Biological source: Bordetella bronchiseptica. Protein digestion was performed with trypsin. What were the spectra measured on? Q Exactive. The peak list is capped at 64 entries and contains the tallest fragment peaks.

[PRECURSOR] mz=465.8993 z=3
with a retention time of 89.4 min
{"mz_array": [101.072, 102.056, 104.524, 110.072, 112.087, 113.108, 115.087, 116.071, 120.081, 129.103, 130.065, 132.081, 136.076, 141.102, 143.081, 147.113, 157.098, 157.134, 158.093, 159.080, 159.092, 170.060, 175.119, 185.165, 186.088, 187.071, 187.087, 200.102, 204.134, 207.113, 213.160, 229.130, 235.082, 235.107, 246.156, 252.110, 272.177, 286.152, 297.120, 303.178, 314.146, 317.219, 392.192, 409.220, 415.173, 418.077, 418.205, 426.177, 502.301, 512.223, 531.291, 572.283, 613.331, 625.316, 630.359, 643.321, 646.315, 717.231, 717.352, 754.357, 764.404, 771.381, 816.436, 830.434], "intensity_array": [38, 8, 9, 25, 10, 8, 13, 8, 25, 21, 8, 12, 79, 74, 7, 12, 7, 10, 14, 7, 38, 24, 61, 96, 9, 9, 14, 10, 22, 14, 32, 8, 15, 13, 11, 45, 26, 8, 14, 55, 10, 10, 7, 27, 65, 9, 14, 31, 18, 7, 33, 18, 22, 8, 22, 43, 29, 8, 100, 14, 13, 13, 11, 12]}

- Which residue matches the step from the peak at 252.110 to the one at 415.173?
  For a gap of 163.063, the match is tyrosine (Y), with residue mass 163.063.

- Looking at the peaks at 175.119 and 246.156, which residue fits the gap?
  The step is 71.037; alanine (A) has residue mass 71.037 and matches it.

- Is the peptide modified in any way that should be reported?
  No reportable modification.

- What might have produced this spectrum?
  {"NHYPIQAYYAR": "99%"}

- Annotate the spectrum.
  imm Y 136.08 | b3 415.17 | y1 175.12 | b2 252.11 | y5 643.32 | imm Q 101.07 | y3 409.22 | imm H 110.07 | y4 572.28 | b2-NH3 235.08 | y1-NH3 158.09 | y6-NH3 754.36 | y6 771.38 | y2 246.16 | imm R-NH3 112.09 | b5 625.32 | y2-NH3 229.13 | b4 512.22 | y3-NH3 392.19
Another precursor seems to contribute: VLADLDAGR (2+, m/z 465.26): b2 213.16 | y3 303.18 | y4 418.21 | y5 531.29 | y6 646.32 | y7 717.35 | y8 830.43